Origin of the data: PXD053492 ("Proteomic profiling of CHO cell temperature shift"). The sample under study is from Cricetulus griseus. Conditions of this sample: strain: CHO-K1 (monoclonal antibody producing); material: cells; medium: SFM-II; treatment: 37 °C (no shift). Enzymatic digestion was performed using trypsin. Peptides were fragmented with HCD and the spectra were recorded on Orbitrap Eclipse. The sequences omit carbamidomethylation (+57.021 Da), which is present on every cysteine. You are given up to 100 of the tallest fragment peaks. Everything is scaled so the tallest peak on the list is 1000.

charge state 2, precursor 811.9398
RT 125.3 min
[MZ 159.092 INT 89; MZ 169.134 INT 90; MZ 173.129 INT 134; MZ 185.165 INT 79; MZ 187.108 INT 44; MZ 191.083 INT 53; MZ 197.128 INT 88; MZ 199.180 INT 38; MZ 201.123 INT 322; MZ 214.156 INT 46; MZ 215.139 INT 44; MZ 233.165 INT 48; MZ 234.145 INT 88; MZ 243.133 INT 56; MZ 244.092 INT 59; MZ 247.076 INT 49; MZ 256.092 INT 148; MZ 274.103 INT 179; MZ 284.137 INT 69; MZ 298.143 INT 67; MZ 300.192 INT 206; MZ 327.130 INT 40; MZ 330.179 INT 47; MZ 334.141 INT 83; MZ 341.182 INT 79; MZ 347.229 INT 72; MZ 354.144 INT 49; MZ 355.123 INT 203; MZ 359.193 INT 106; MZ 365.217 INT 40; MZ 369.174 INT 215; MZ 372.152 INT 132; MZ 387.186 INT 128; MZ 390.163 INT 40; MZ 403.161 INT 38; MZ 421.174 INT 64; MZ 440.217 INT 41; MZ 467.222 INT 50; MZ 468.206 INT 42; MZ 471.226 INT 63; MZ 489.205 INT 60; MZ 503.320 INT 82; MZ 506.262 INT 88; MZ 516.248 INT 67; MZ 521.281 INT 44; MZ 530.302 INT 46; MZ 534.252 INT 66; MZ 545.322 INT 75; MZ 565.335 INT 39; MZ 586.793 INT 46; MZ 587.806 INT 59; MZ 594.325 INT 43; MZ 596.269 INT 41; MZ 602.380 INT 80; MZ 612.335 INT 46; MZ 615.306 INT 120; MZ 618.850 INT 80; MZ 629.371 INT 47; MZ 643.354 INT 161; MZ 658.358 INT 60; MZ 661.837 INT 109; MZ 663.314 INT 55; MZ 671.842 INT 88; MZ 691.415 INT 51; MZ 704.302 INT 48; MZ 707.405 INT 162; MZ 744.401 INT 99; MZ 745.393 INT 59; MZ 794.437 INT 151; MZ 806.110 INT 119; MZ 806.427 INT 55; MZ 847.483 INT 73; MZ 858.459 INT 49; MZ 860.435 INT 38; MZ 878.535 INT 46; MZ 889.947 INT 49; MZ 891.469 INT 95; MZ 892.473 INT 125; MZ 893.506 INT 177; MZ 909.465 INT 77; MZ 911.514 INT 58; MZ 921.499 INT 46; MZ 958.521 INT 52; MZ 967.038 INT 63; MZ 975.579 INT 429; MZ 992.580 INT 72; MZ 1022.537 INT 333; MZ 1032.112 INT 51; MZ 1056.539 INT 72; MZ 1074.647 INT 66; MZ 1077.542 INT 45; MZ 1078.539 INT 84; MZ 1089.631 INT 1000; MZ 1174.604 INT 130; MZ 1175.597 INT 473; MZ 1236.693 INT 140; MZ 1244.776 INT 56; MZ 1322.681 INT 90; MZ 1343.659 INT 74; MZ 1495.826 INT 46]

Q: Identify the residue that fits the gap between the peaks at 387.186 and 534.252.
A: Taking the difference yields 147.066, in agreement with phenylalanine (F), residue mass 147.068.

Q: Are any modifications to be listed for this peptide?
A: No reportable modification.

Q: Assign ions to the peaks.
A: {"365.217": "y3 +FAK", "565.335": "y5 +SI", "707.405": "y7 +AA", "794.437": "y8 +S", "893.506": "y9 +V", "992.580": "y10 +V", "1089.631": "y11 +P", "545.322": "y11++", "1236.693": "y12 +F", "618.850": "y12++", "274.103": "b3 +ADS", "387.186": "b4 +L", "534.252": "b5 +F", "201.123": "y2-NH3", "256.092": "b3-H2O", "369.174": "b4-H2O", "516.248": "b5-H2O", "359.193": "a4", "506.262": "a5"}

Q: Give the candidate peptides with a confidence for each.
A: {"ADSLFPVVSAASIFAK": 0.99}
Probably co-isolated: QDQIQQVVNHGLVPYLVGVLSK, charge 3, m/z 812.11; its peaks: y2 234.145, b2 244.092, y3 347.229, b3 372.152, y5 503.320, y8 878.535, y9 975.579, y10 1074.647